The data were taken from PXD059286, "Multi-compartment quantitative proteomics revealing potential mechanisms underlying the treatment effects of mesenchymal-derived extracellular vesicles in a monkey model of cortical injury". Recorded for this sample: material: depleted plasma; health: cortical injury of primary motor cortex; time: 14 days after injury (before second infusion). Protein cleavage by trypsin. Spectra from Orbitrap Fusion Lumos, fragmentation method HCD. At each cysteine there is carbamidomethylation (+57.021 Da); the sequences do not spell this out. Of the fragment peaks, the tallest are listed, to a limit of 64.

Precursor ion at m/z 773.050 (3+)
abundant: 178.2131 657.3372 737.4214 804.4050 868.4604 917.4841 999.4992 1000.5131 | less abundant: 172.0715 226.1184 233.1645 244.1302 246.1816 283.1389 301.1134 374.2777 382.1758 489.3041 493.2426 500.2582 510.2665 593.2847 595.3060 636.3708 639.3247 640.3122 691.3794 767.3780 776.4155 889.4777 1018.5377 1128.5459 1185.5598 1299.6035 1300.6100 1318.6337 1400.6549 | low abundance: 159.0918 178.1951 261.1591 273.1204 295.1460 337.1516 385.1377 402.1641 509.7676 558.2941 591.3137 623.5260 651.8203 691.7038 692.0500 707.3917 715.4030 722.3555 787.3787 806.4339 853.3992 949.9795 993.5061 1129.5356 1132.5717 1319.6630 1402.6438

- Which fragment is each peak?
  246.1816 (y2 +VK), 374.2777 (y3 +K), 489.3041 (y4 +D), 636.3708 (y5 +F), 737.4214 (y6 +T), 868.4604 (y7 +M), 999.4992 (y8 +M), 500.2582 (y8++), 1128.5459 (y9 +E), 1185.5598 (y10 +G), 593.2847 (y10++), 1299.6035 (y11 +N), 1400.6549 (y12 +T), 382.1758 (b4), 510.2665 (b5 +K), 657.3372 (b6 +F), 804.4050 (b7 +F), 917.4841 (b8 +L), 1018.5377 (b9 +T), 509.7676 (b9++), 1132.5717 (b10 +N), 595.3060 (b11++ +G), 1318.6337 (b12 +E), 493.2426 (b5-NH3), 639.3247 (b6-H2O), 640.3122 (b6-NH3), 787.3787 (b7-NH3), 1000.5131 (b9-H2O), 767.3780 (precursor-NH3+++), 172.0715 (int. GN), 233.1645 (int. FL-CO), 244.1302 (int. DK), 261.1591 (int. FL), 273.1204 (int. TNG), 295.1460 (int. FF), 301.1134 (int. NGE), 402.1641 (int. TNGE), 1300.6100 (y11 iso1)

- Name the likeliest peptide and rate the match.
  1) [Gln->pyro-Glu]-QVGNKFFLTNGEMMTFDKVK 99%